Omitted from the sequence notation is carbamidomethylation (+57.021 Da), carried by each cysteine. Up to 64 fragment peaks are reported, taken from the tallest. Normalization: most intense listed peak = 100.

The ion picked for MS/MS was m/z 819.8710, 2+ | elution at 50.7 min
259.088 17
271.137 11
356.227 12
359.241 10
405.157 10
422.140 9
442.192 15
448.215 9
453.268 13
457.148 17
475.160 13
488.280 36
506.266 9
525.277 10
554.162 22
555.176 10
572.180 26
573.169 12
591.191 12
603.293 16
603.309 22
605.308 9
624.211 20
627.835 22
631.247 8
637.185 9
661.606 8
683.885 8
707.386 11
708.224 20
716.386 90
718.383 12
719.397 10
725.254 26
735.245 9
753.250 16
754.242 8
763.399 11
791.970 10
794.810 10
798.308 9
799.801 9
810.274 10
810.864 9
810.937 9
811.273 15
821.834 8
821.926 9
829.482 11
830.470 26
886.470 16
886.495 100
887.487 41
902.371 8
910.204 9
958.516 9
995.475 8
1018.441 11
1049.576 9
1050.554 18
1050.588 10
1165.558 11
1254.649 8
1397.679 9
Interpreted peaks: 359.241 [y3] | 488.280 [y4] | 603.309 [y5] | 716.386 [y6] | 829.482 [y7] | 886.495 [y8] | 1049.576 [y9] | 525.277 [y9(2+)] | 259.088 [b2] | 475.160 [b4] | 753.250 [b6] | 810.274 [b7] | 457.148 [b4-18] | 572.180 [b5-18] | 735.245 [b6-18] | 1018.441 [b9-18] | 725.254 [a6] | 810.864 [prec-18(2+)] | 1050.588 [y9 13C]
Best match: EEDTDYGILDEAIR
How sure: 99%
PTMs: none | Elemental formula: C69H107N17O29 | Calculated mass: 1637.7421 Da | Intensity explained: 45% | Bonds covered: 9 of 13 | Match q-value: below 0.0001 | Precursor neutral mass: 1637.727 Da

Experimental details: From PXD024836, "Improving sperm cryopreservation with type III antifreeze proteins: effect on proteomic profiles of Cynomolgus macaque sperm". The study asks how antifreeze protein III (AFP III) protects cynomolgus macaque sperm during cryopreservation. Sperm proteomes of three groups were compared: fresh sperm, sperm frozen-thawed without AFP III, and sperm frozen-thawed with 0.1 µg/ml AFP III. Recorded for this sample: organism: Macaca fascicularis; material: sperm. Digested with trypsin. What were the spectra measured on? timsTOF Pro.